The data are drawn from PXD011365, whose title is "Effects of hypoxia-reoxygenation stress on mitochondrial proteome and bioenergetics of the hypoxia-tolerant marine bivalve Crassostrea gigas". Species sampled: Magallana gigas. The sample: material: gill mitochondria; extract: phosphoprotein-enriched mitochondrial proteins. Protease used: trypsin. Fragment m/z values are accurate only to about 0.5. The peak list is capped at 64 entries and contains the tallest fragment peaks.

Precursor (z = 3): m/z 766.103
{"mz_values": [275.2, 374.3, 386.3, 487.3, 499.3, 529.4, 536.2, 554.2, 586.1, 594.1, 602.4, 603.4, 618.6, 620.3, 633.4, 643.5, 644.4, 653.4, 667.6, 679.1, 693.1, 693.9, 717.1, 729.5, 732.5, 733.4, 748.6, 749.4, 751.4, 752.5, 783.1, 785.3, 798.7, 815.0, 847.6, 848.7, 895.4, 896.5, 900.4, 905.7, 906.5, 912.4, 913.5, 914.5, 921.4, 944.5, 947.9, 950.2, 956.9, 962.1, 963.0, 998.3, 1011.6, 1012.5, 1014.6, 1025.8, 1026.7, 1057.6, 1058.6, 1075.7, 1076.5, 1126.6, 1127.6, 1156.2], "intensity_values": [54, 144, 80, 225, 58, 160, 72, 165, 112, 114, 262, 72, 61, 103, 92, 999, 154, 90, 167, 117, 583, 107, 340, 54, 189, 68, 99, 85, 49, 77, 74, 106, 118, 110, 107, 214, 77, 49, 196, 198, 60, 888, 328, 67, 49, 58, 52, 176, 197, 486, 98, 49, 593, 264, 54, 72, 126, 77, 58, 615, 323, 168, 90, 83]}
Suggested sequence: VVHVVVVPDLLDVFYDLVQK, 99%
Formula: C110H174N24O29; Matched intensity: 60%; Backbone bonds with an ion: 12 of 19
Explained peaks: 275.2 is y2, 374.3 is y3, 487.3 is y4, 529.4 is b10^2+, 586.1 is b11^2+, 602.4 is y5, 603.4 is y5 13C, 620.3 is y10^2+, 633.4 is b6, 643.5 is b12^2+, 693.1 is b13^2+, 732.5 is b7, 733.4 is b7 13C, 783.1 is y13^2+, 895.4 is y7-NH3, 905.7 is b16^2+, 912.4 is y7, 913.5 is y7 13C, 944.5 is b9, 962.1 is b17^2+, 1011.6 is y8 or b18^2+, 1057.6 is b10, 1058.6 is b10 13C, 1075.7 is b19^2+, 1126.6 is y9, 1127.6 is y9 13C